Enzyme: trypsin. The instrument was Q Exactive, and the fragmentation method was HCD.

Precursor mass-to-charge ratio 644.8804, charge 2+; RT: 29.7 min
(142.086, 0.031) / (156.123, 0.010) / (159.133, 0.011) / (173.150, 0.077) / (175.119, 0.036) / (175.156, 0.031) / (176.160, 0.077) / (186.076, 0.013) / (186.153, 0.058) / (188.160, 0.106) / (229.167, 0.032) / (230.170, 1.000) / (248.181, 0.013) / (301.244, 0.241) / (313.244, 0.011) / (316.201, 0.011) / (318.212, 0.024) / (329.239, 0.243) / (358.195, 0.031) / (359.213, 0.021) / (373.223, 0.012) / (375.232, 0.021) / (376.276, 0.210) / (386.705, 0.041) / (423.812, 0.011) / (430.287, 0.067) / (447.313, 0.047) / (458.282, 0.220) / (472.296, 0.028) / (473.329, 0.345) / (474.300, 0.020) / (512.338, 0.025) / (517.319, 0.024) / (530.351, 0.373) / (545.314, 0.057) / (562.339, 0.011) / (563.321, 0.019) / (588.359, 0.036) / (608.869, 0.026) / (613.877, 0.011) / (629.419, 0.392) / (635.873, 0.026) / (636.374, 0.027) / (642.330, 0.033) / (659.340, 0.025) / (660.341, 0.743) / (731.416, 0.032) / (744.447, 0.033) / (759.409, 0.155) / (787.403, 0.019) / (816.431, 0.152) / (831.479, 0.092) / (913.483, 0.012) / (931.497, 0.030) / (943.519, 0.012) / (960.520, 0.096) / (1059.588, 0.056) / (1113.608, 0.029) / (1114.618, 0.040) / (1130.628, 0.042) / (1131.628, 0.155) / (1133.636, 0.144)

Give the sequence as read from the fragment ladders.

Precursor (2+) at m/z 644.8804: neutral mass 1287.746 Da.

From a start of water plus a proton (19.018), the y ions read from the C-terminal end:
y1 376.276: +357.258 = K(+229.16)
y2 473.329: +97.053 = P
y3 530.351: +57.022 = G
y4 629.419: +99.068 = V
y5 744.447: +115.028 = D
y6 831.479: +87.032 = S
y7 960.520: +129.041 = E
Last y -> MH+ (whole peptide): 328.23 = V with the terminal +229.16

b series, N-terminal residue first, counted from a proton (1.007):
b1 329.239: +328.232 = V with the terminal +229.16
b2 458.282: +129.043 = E
b3 545.314: +87.032 = S
b4 660.341: +115.027 = D
b5 759.409: +99.068 = V
b6 816.431: +57.022 = G
b7 913.483: +97.052 = P
From the final b ion to the whole peptide (MH+ minus water): 357.26 = K(+229.16)

Sequence matched: (+229.16)-VESDVGPK(+229.16) (theoretical mass 1287.744 Da).

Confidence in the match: 0.99
Fragment matches:
ion	m/z
y1	376.276
y2	473.329
y3	530.351
y4	629.419
y5	744.447
y6	831.479
y7	960.520
b1	329.239
b2	458.282
b3	545.314
b4	660.341
b5	759.409
b6	816.431
b7	913.483
y3-H2O	512.338
b4-H2O	642.330
a1	301.244
a2	430.287
a3	517.319
a5	731.416
precursor-H2O++	635.873
tag ion	230.170
precursor-H2O++ M+1	636.374